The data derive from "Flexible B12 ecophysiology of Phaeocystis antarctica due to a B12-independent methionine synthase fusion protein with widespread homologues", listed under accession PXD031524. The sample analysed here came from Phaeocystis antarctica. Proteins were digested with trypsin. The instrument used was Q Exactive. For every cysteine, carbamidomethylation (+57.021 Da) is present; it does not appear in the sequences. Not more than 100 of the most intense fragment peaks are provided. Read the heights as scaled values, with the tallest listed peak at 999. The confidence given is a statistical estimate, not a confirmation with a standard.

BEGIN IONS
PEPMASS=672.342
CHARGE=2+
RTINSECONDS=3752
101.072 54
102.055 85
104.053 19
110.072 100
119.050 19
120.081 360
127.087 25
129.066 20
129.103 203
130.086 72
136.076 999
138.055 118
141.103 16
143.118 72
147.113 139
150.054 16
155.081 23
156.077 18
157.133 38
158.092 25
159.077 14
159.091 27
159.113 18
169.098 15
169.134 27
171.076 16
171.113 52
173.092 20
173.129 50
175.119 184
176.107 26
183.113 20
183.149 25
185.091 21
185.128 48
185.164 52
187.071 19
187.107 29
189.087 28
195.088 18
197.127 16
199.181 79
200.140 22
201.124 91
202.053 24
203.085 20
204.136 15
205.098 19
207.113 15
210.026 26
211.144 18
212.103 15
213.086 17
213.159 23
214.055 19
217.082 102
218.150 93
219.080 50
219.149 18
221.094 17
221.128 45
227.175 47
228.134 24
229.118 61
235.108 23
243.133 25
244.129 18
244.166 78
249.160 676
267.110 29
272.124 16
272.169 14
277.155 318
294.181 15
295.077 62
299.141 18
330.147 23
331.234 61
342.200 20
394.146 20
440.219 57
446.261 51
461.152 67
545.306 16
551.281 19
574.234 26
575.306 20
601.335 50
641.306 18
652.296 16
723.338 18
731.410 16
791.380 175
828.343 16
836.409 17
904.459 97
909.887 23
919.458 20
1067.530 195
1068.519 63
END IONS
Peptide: YLYLSEEDLAK
Probability: 99%
Mods: none
Chemical formula: C62H94N12O21
Explained intensity: 58%
Backbone bonds with an ion: 8 of 10
Neutral mass: 1342.669 Da
Fragment matches: imm. E 102.06; y_1-H2O 129.10; y_1-NH3 130.09; imm. Y 136.08; y_1 147.11; internal LA-CO 157.13; internal LA 185.13; internal SE-CO 189.09; y_2-H2O 200.14; y_2-NH3 201.12; internal SE 217.08; y_2 218.15; internal DL 229.12; a_2 249.16; b_2 277.16; y_3 331.23; b_3 440.22; y_4 446.26; internal SEED 461.15; y_5 575.31; y_7 791.38; y_8 904.46; y_9 1067.53